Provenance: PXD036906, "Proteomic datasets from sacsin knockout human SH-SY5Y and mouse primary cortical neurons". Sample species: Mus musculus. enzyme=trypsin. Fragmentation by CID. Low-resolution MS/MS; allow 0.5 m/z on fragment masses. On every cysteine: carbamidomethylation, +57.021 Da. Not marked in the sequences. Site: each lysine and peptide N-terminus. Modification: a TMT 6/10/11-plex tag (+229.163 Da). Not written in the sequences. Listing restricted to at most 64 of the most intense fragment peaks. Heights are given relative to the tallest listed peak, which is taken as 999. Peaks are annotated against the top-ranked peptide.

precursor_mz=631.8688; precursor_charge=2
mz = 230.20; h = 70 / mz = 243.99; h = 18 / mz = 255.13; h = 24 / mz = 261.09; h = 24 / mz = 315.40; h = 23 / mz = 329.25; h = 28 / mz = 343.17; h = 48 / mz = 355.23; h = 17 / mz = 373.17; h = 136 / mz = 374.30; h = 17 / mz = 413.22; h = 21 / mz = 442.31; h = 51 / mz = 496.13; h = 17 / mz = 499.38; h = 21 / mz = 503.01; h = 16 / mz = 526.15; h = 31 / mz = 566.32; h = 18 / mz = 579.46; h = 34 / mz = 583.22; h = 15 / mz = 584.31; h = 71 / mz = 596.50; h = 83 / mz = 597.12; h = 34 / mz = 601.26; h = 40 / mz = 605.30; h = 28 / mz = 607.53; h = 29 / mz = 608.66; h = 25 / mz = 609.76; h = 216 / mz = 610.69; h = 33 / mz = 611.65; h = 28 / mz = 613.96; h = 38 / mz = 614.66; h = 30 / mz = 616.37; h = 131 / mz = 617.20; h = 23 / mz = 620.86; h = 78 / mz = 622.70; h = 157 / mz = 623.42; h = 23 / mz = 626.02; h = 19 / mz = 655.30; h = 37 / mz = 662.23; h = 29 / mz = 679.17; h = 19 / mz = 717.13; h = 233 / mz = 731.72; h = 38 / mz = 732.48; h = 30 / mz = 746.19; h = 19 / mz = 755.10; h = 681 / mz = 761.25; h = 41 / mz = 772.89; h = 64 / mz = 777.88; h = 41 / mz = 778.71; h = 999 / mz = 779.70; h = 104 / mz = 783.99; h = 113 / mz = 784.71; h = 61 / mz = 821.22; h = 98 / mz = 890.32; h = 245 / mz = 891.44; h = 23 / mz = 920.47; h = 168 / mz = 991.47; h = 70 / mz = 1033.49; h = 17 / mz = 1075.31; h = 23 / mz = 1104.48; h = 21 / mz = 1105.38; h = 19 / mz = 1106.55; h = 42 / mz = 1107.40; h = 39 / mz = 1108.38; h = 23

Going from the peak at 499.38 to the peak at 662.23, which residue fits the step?
The difference is 162.85, which corresponds to tyrosine (Y), residue mass 163.06.

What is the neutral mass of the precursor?
1261.723 Da, calculated as (m/z − 1.00728) × 2.

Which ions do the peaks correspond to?
m/z 373.17: y_3
m/z 601.26: y_5
m/z 821.22: y_7
m/z 920.47: y_8
m/z 343.17: b_1
m/z 442.31: b_2
m/z 499.38: b_3
m/z 662.23: b_4
m/z 890.32: b_6
m/z 991.47: b_7
m/z 255.13: y_2-17
m/z 584.31: y_5-17
m/z 622.70: precursor-18^2
m/z 374.30: y_3 isotope
m/z 891.44: b_6 isotope

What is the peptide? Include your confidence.
- IVGYVETPR (confidence 0.99)

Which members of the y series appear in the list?
y3, y5, y7 and y8.